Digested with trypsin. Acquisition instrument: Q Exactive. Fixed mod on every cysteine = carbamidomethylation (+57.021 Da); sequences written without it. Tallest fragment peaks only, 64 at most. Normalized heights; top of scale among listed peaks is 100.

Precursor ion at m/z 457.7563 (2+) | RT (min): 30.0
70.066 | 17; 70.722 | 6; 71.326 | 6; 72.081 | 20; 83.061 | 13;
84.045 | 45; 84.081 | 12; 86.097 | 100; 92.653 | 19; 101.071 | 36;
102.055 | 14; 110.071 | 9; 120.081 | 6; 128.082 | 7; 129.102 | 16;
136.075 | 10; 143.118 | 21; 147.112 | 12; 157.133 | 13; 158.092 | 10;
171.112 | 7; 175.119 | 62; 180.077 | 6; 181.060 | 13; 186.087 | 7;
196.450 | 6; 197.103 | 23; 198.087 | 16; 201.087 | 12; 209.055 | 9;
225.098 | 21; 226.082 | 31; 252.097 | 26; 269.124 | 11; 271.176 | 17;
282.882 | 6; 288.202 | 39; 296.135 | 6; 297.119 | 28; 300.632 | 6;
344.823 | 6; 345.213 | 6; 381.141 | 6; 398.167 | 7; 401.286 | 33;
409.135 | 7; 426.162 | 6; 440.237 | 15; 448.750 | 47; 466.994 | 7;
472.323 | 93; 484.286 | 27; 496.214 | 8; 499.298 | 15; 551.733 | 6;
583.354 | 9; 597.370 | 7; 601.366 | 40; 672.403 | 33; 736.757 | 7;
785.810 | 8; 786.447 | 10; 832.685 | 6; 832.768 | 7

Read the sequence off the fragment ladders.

The neutral mass of the precursor (m/z 457.7563, 2+) is 913.498 Da.

y ladder (C-terminus first), start = water + proton (19.018):
y1 175.119: +156.101 = R
y2 288.202: +113.083 = L/I
y3 401.286: +113.084 = L/I
y4 472.323: +71.037 = A
y5 601.366: +129.043 = E
y6 672.403: +71.037 = A
y7 786.447: +114.044 = N
The last y ion falls 128.06 short of MH+, which corresponds to Q

The peptide QNAEAILR is the match, with a theoretical mass of 913.498 Da. The mass differences alone cannot distinguish L from I.

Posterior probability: 0.99
Fragment annotation:
86.097	imm L/I
472.323	y4+
175.119	y1+
448.750	precursor-H2O++
84.045	imm E-H2O
601.366	y5+
288.202	y2+
101.071	a1+
672.403	y6+
401.286	y3+
226.082	b2-NH3+
297.119	b3-NH3+
225.098	b2-H2O+
271.176	y2-NH3+
102.055	imm E
201.087	AE internal
158.092	y1-NH3+
786.447	y7+
583.354	y5-H2O+
496.214	b5-H2O+
186.087	NA internal
296.135	b3-H2O+
426.162	b4-NH3+